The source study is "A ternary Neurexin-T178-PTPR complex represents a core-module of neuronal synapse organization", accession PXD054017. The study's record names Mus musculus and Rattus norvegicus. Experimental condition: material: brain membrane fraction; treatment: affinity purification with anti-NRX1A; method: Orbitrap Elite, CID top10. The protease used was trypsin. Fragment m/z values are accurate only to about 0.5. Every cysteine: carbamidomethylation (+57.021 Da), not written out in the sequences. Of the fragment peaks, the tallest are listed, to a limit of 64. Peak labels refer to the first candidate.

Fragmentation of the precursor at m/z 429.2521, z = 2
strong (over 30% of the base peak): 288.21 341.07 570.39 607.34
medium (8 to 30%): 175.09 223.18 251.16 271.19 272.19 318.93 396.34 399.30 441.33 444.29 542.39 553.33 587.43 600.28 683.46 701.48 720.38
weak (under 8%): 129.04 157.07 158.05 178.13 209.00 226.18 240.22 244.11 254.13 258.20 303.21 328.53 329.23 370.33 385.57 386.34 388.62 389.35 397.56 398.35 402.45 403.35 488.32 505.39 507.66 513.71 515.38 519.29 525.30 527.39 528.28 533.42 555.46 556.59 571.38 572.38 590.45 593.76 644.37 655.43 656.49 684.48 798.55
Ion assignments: y1 = 175.09, b2-NH3 = 254.13, b2 = 271.19, y2 = 288.21, b3 = 370.33, y3-H2O = 399.30, b4 = 441.33, y4 = 488.32, a5 = 542.39, b5-NH3 = 553.33, b5 = 570.39, b5 isotope = 571.38, y5 = 587.43, a6 = 655.43, b6 = 683.46, y6 = 701.48
What it could be: {"RNVAELR": "99%"}
Modifications: none | Monoisotopic mass: 856.4879 Da | Mass error: +2.0 ppm | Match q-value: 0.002 | Measured neutral mass: 856.490 Da | Residues the ladder does not order: none